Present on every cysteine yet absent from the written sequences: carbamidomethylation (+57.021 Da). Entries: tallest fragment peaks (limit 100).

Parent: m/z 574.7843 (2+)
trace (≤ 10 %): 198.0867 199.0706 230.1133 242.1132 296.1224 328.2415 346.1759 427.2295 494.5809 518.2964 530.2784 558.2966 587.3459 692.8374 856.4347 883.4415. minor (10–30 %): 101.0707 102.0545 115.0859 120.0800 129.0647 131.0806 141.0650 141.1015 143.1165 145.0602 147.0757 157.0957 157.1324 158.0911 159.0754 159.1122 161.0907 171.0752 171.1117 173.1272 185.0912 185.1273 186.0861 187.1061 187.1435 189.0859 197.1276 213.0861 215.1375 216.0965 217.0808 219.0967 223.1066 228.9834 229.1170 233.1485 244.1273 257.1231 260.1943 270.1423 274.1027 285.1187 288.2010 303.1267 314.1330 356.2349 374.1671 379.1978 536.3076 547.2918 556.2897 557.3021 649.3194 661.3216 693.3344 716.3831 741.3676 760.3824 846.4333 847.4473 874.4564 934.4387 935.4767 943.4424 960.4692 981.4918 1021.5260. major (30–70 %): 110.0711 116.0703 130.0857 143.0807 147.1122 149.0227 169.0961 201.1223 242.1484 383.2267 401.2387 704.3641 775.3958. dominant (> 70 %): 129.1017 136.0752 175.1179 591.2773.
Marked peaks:
y1 +K	147.1122
y3 +TM	379.1978
y5 +PD	591.2773
y6 +L	704.3641
y7 +A	775.3958
y8 +A	846.4333
y9 +N	960.4692
b2 +ST	189.0859
b3 +N	303.1267
b4 +A	374.1671
y1-18	129.1017
y1-17	130.0857
y9-17	943.4424
b2-18	171.0752
b3-18	285.1187
a2	161.0907
internal NAA	257.1231
internal PDT-18	296.1224
internal PDT	314.1330
Candidates:
1. STNAALPDTMK | 0.99
Elemental formula: C47H81N13O18S
Calculated mass: 1147.5543 Da
Precursor error: -0.2 ppm
Matched intensity: 28%
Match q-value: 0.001
Observed mass: 1147.554 Da

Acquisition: Cleaved with trypsin. Note that the instrument was Q Exactive HF-X.